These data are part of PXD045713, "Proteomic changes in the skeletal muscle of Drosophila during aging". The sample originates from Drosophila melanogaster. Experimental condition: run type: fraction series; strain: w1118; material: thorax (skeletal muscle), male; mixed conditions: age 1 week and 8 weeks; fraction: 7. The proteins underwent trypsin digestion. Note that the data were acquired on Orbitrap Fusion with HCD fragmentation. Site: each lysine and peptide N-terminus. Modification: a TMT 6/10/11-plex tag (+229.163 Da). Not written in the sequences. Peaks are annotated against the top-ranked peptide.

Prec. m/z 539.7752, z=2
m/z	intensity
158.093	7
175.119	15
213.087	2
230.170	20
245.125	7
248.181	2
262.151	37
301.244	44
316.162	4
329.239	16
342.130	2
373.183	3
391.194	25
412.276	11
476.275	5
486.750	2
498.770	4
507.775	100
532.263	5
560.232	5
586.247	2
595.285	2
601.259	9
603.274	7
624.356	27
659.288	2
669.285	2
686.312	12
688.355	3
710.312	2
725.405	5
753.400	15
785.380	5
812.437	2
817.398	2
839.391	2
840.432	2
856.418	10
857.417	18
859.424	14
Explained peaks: prec-CH4SO²⁺ (507.775) | a1 (301.244) | y2 (262.151) | b4-CH4SO (624.356) | y3 (391.194) | cleaved tag (230.170) | b1 (329.239) | b5-CH4SO (753.400) | y1 (175.119) | y6-CH4SO (686.312) | b2-CH4SO (412.276) | y2-NH3 (245.125) | y5 (603.274) | y1-NH3 (158.093) | b2 (476.275) | b4 (688.355) | y3-H2O (373.183) | b5 (817.398) | b6-CH4SO (840.432) | y5-NH3 (586.247) | internal PDE (342.130)
Possible sequences:
1) VM[Oxidation]PDESR [firm, 99%]
Formula: C41[13C]4H76N11[15N]O16S | Error: +2.9 ppm | Share of listed intensity explained: 80% | Bonds covered: 5 of 6 | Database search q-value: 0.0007 | Neutral mass: 1077.536 Da | Order taken from the database: P3-D4